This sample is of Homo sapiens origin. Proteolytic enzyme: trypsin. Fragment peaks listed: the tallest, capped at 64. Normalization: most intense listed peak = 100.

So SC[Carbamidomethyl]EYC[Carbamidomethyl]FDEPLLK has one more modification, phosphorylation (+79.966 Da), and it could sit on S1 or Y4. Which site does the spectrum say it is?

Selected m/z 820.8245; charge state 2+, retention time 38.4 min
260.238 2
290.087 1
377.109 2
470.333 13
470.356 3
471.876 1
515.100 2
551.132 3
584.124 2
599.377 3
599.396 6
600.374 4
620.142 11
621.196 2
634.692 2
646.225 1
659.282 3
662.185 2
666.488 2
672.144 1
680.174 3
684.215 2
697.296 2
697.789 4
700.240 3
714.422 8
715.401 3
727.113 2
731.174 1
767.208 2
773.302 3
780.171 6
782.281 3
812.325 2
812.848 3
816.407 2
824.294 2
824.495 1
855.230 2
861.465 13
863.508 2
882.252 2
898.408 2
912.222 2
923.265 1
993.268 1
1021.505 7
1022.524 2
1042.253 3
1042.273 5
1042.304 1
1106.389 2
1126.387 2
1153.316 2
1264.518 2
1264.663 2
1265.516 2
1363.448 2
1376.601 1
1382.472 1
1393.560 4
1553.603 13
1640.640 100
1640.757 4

Modification at Y4 explains y10^2 at 697.296, y10 at 1393.560 and y11 at 1553.603; modification at S1 does not. Y4 carries the modification: SC[Carbamidomethyl]EY[Phospho]C[Carbamidomethyl]FDEPLLK.

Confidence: almost certain
Peak labels: 377.109 (b3), 470.333 (y4), 551.132 (int(Y[Phospho]C[Carbamidomethyl]F)), 599.377 (y5), 620.142 (b4), 680.174 (int(EY[Phospho]C[Carbamidomethyl]F)), 697.296 (y10^2), 780.171 (b5), 812.325 (prec-NH3^2), 861.465 (y7), 1021.505 (y8), 1042.273 (b7), 1153.316 (b8-H2O), 1264.518 (y9), 1265.516 (y9 isotope), 1363.448 (b10-H2O), 1393.560 (y10), 1553.603 (y11), 1640.640 (prec)